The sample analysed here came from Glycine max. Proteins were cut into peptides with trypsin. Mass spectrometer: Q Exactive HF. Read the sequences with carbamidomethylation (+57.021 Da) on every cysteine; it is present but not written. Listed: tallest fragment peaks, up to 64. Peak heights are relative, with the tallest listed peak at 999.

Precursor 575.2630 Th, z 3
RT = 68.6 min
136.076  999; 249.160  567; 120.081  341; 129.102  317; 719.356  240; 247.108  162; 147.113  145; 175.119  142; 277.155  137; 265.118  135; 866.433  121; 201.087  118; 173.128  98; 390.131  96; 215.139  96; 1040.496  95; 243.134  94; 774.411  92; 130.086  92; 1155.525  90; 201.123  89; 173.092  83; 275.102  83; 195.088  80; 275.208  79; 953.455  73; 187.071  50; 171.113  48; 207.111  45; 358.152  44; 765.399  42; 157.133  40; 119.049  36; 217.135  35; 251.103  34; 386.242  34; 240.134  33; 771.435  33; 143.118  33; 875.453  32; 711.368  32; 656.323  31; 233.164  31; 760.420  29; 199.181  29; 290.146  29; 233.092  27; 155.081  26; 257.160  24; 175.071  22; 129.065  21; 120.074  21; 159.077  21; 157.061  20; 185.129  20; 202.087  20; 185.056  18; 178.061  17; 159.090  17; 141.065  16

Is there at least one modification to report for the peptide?
Modifications to report: none.

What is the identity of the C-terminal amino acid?
It is lysine (K).

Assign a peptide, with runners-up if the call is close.
YIEYDSSFGEEEKK
Estimated confidence: 0.99

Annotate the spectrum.
y1: 147.113
y2: 275.208
y6: 719.356
y7: 866.433
y8: 953.455
y9: 1040.496
y10: 1155.525
b2: 277.155
y1-H2O: 129.102
y1-NH3: 130.086
y3-H2O: 386.242
a2: 249.160
SS-H2O internal: 157.061
GE-CO internal: 159.077
SS internal: 175.071
GE internal: 187.071
IE-CO internal: 215.139
IE internal: 243.134
F immonium: 120.081
Y immonium: 136.076

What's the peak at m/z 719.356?
The peak at m/z 719.356 comes from y6, that is, the last 6 residues (GEEEKK), charge 1+.

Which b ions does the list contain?
b2.

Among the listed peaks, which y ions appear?
y1, y2, y6, y7, y8, y9 and y10.